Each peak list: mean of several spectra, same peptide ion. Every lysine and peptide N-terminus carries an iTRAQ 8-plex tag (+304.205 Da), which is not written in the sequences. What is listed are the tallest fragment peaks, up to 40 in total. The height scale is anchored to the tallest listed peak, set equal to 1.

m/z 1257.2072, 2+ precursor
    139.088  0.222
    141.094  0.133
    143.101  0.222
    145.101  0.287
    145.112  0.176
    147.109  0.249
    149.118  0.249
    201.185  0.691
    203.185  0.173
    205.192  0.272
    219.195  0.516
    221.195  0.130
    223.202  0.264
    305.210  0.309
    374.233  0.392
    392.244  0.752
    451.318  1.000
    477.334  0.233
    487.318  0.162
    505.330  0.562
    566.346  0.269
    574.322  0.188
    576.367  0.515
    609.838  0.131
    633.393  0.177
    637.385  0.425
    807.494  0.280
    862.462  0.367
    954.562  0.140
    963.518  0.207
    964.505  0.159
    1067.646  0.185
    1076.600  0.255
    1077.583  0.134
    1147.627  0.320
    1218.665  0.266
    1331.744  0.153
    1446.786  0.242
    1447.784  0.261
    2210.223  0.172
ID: SIAGGGDTLAAIDLFGIADK
Chance of being right: 0.99
Modified residues: only the fixed ones
Elemental formula: C98[13C]14H185N27[15N]2O35
Calculated monoisotopic mass: 2512.3998 Da
Protein match: Phosphoglycerate kinase (pgk, P0A799)
Protein positions: 336-355
Order not shown by the fragments: G5-D7, G16-I17
Ions assigned: [(305.210, "intact tag"), (392.244, "b1"), (451.318, "y1"), (477.334, "a2"), (487.318, "b2-H2O"), (505.330, "b2"), (566.346, "y2"), (576.367, "b3"), (633.393, "b4"), (637.385, "y3"), (807.494, "y5"), (862.462, "b7"), (954.562, "y6"), (963.518, "b8"), (964.505, "b8 iso1"), (1067.646, "y7"), (1076.600, "b9"), (1147.627, "b10"), (1218.665, "b11"), (1331.744, "b12"), (1446.786, "b13"), (1447.784, "b13 iso1")]

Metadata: The analysed material came from Escherichia coli. Peptides were fragmented with HCD.